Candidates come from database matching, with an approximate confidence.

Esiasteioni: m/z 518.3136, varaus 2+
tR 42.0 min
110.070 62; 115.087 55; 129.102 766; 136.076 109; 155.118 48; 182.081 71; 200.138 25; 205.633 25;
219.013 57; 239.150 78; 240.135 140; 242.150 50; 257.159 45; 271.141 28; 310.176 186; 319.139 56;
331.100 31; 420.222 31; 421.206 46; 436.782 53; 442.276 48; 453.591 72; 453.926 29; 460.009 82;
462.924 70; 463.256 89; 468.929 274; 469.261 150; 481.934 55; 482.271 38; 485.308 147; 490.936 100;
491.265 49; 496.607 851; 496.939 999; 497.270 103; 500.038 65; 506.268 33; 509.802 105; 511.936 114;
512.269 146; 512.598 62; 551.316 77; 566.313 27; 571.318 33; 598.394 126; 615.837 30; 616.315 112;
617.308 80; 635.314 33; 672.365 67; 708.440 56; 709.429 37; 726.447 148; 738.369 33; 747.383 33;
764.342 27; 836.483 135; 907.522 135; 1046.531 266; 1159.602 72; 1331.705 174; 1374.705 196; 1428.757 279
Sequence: KAATIIQKY, probability 99%
Precursor mass error: +0.2 ppm; Intensity explained: 18%; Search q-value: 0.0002; From protein: Unconventional myosin-Va (MYO5A, Q9Y4I1); Residues: 816-824; Organism: Homo sapiens; Neutral mass: 1034.613 Da; Order not shown by the fragments: A3-I5
Ions assigned:
* 310.18 = y2
* 726.45 = b7
* 485.31 = b5
* 907.52 = y8
* 836.48 = y7
* 598.39 = b6
* 136.08 = Y immonium
* 509.80 = precursor-NH3++
* 551.32 = y4
* 182.08 = y1
* 708.44 = b7-H2O
* 421.21 = y3-NH3
* 709.43 = b7-NH3
* 420.22 = y3-H2O
* 200.14 = b2

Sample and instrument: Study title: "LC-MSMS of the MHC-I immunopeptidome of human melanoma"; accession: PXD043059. Derived from Homo sapiens. The sample: extract: MHC class I immunoprecipitated peptides. A protease was not used on the sample before the peptides were measured. Measured on orbitrap.